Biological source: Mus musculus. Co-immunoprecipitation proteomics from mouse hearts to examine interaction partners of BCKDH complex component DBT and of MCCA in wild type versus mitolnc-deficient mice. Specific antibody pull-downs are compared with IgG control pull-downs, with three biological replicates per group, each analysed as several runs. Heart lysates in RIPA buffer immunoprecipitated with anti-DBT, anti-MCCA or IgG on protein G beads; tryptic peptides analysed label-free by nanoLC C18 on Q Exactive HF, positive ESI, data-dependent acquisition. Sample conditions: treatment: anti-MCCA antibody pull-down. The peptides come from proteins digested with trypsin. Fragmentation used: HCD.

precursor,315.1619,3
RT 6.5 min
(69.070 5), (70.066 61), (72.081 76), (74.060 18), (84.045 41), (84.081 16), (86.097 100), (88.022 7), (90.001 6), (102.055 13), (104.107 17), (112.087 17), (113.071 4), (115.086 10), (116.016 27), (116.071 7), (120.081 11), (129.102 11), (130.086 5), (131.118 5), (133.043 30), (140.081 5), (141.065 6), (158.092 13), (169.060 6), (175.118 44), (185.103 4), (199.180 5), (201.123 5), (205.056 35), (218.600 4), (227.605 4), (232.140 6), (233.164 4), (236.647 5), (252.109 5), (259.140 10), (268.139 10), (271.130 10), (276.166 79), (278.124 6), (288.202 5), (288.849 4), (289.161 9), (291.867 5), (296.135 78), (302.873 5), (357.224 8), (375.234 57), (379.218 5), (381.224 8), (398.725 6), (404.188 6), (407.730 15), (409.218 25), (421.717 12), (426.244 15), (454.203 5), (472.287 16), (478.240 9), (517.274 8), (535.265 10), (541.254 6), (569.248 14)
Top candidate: TH[Carbamidomethyl]IC[Carbamidomethyl]VTR (confidence 90%)
Modified residues: carbamidomethylation on H2 and carbamidomethylation on C4
Monoisotopic mass: 942.4705 Da
Precursor mass error: -7.0 ppm
Explained intensity: 58%
Cleavages seen: 6 of 6
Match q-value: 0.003
Source protein: Long-chain specific acyl-CoA dehydrogenase, mitochondrial (Acadl, P51174)
Position in protein: 339-345
Organism: Mus musculus
Order taken from the database: none
Interpreted peaks: 175.118: y1, 276.166: y2, 375.234: y3, 535.265: y4, 268.139: y4++, 421.717: y6++, 296.135: b2, 409.218: b3, 569.248: b4, 158.092: y1-NH3, 259.140: y2-NH3, 357.224: y3-H2O, 278.124: b2-H2O, 74.060: a1, 381.224: a3, 541.254: a4, 201.123: internal VT, 72.081: imm. V, 86.097: imm. L/I, 112.087: imm. R-NH3, 133.043: imm. C(cam)